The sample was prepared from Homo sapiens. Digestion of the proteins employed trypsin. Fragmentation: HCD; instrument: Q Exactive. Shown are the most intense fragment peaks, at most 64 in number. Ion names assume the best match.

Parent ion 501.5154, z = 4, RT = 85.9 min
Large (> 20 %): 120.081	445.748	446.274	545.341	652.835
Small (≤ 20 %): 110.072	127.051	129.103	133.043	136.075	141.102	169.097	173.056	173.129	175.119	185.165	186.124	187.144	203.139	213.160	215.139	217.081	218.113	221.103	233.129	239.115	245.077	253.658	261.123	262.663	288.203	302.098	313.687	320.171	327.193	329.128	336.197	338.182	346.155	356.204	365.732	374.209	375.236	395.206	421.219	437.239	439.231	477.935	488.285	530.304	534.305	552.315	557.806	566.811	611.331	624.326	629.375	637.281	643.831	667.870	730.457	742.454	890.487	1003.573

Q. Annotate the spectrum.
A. 110.072 [imm H], 120.081 [imm F], 133.043 [imm C(cam)], 173.056 [GD internal], 173.129 [a2], 175.119 [y1], 187.144 [TL-CO internal], 215.139 [TL internal], 217.081 [DE-CO internal], 221.103 [HT-H2O internal], 239.115 [HT internal], 245.077 [DE internal], 288.203 [y2], 302.098 [GDE internal], 320.171 [b3-H2O], 338.182 [b3], 346.155 [C[Carbamidomethyl]K[Carbamidomethyl] internal], 365.732 [y6++], 375.236 [y3], 421.219 [b4-H2O], 437.239 [y7-NH3++], 439.231 [b4], 445.748 [y7++], 446.274 [y4], 534.305 [b5-H2O], 545.341 [y5], 552.315 [b5], 557.806 [y9-H2O++], 566.811 [y9++], 624.326 [y10++], 643.831 [y11-H2O++], 652.835 [y11++], 730.457 [y6], 890.487 [y7], 1003.573 [y8]

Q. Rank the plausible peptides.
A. SLHTLFGDELC[Carbamidomethyl]K[Carbamidomethyl]VASLR
Estimated probability: 0.90

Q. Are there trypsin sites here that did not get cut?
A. Count: 0.

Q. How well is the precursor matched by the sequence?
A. theoretical_mz=501.5149; error=+0.9 ppm.

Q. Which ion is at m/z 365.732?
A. m/z 365.732 corresponds to y6++, i.e. the last 6 residues (KVASLR), charge 2+.

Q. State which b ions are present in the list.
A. b3, b4 and b5.